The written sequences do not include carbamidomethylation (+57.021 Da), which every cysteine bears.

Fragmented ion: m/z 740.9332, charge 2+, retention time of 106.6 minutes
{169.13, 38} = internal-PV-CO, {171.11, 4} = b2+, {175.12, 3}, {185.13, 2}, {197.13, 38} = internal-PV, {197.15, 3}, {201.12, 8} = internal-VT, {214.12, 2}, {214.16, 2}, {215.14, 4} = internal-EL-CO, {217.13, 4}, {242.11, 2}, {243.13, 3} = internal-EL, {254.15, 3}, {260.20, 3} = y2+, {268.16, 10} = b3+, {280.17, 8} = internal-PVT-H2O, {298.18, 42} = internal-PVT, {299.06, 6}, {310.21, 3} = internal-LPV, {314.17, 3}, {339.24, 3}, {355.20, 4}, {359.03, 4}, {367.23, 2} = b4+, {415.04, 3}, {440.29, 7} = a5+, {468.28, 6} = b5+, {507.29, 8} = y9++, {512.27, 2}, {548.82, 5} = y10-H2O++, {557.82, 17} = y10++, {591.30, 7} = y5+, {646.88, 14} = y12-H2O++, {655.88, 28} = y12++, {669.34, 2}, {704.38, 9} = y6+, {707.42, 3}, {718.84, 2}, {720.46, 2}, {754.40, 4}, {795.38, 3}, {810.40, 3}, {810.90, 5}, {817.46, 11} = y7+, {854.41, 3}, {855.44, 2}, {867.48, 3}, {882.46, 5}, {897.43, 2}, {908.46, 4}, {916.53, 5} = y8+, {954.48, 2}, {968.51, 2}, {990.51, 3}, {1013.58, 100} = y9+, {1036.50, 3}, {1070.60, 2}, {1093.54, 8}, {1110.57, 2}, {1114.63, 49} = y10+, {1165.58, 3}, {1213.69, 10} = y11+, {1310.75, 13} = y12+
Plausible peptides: {"GLPVTPVLLSDELK": "99%"}
Formula: C68H117N15O21
Precursor mass error: -2.0 ppm
Bond coverage: 9 of 13
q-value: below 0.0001
Species: Cricetulus griseus
Observed mass: 1479.852 Da
Order not shown by the fragments: G1-L2, S10-E12, L13-K14

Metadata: Organism of origin: Cricetulus griseus. Conditions of this sample: strain: CHO-K1 (monoclonal antibody producing); material: cells; medium: SFM-II; treatment: 37 °C (no shift). The enzyme used for digestion was trypsin. Setup: Orbitrap Eclipse, HCD.